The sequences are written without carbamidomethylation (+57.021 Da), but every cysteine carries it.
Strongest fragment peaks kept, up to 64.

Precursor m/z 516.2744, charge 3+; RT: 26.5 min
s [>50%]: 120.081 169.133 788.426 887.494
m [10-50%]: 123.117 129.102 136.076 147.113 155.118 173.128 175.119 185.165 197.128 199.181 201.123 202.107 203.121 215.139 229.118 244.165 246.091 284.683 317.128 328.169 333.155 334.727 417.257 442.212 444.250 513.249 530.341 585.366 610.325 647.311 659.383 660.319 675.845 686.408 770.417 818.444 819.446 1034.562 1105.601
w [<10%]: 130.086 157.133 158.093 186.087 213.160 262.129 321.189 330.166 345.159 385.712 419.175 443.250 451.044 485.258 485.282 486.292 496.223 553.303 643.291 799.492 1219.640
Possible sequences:
1) PVMNAFVEELNKR, 99%
Elemental formula: C68H111N19O20S
Calculated mass: 1545.7973 Da
Precursor error: +2.6 ppm
Intensity explained: 67%
Bonds covered: 10 of 12
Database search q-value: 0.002
Organism: Acetivibrio thermocellus
Peak annotations:
mz,ion
175.119,y1 +R
417.257,y3 +NK
530.341,y4 +L
659.383,y5 +E
788.426,y6 +E
887.494,y7 +V
444.250,y7²⁺
1034.562,y8 +F
1105.601,y9 +A
553.303,y9²⁺
1219.640,y10 +N
610.325,y10²⁺
675.845,y11²⁺ +M
197.128,b2 +PV
328.169,b3 +M
442.212,b4 +N
513.249,b5 +A
660.319,b6 +F
158.093,y1-NH3
321.189,y5-H2O²⁺
770.417,y6-H2O
385.712,y6-H2O²⁺
496.223,b5-NH3
643.291,b6-NH3
169.133,a2
485.258,a5
186.087,NA internal
201.123,VE-CO internal
229.118,VE internal
246.091,MN internal
317.128,MNA internal
333.155,NAF internal
345.159,VMN internal
120.081,immonium F

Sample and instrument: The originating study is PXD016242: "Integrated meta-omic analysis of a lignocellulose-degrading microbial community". Conditions of this sample: organism: SEM1b microbial consortium (Ruminiclostridium thermocellum, Coprothermobacter proteolyticus, Methanothermobacter thermautotrophicus and others); material: cells from culture; medium: spruce cellulose medium; time: 13 h. The digestion used trypsin. The peptide ions were fragmented by HCD; the mass spectrometer was Q Exactive.